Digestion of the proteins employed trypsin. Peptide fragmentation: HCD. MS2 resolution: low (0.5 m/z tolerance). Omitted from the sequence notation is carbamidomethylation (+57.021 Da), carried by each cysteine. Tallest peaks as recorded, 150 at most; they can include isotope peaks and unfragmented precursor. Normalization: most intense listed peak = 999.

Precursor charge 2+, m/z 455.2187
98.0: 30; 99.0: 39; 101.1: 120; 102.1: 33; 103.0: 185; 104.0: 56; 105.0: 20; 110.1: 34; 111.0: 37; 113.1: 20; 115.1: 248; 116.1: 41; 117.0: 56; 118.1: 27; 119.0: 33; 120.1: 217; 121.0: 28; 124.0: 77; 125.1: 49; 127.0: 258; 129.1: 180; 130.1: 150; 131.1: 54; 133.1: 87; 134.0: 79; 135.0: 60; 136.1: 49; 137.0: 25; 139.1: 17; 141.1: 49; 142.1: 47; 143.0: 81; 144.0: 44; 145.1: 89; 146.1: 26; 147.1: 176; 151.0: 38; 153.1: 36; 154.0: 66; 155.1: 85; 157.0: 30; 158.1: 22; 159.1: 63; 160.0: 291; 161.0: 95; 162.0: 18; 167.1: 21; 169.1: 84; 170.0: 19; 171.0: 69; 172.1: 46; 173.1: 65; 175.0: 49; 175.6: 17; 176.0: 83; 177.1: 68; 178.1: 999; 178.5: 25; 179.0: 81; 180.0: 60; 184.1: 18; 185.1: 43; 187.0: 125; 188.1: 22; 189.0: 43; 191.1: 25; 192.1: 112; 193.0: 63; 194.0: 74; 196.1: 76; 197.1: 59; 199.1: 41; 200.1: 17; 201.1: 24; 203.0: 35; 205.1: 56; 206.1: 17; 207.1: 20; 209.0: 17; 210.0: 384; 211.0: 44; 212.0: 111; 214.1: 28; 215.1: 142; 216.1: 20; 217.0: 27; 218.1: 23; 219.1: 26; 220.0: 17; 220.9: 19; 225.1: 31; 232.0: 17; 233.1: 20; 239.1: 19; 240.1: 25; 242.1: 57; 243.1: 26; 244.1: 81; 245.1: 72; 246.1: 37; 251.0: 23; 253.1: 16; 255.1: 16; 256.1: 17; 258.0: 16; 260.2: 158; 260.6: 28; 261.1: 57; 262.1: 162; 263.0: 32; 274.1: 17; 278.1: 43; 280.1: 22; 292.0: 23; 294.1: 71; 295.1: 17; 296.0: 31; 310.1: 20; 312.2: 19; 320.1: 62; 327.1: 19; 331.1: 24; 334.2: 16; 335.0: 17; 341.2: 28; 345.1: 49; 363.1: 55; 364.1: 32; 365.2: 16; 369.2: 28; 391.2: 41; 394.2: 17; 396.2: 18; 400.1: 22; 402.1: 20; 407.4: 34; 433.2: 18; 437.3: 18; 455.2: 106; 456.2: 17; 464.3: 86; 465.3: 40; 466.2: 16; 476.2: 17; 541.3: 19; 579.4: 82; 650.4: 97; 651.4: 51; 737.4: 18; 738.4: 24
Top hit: no peptide assigned
Neutral mass: 908.423 Da